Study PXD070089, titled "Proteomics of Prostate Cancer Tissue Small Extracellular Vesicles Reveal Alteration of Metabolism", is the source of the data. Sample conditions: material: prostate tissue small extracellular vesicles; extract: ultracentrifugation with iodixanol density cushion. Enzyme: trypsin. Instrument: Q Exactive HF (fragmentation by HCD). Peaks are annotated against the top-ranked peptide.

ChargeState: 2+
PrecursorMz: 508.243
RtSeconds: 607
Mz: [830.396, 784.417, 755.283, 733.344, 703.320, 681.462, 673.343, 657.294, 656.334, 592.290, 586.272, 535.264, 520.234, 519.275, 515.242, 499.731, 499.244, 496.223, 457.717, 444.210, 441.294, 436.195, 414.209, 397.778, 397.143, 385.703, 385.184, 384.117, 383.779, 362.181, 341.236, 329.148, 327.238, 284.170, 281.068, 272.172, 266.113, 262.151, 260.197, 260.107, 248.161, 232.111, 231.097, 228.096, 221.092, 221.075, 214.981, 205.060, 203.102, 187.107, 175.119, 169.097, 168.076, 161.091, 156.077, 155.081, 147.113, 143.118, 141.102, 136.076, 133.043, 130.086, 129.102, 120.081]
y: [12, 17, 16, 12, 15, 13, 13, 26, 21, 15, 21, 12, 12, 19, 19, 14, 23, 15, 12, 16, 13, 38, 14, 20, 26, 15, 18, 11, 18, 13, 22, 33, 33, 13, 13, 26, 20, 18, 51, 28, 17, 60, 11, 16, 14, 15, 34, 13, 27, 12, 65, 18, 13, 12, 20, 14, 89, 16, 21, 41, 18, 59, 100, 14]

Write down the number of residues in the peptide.
It has 9 residues.

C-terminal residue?
Lysine, symbol K.

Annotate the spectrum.
Imm-F at 120.081; y1-H2O at 129.102; y1-NH3 at 130.086; Imm-C(cam) at 133.043; y1 at 147.113; b2-H2O at 168.076; b3-NH3 at 266.113; y2 at 284.170; y3 at 444.210; p-H2O 2+ at 499.244; p-NH3 2+ at 499.731; y4 at 515.242; y5 at 586.272; y6 at 733.344; y7 at 830.396

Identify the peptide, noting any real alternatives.
QGPFAAC[+57.0215]HK
Assignment confidence: near certain

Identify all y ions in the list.
y1, y2, y3, y4, y5, y6 and y7.

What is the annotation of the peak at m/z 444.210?
m/z 444.210 is identified as y3, representing the last 3 residues (CHK), charge 1+.

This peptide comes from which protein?
Mucin-2 (Fcgbpl1, E9PVG8), residues 2233 to 2241.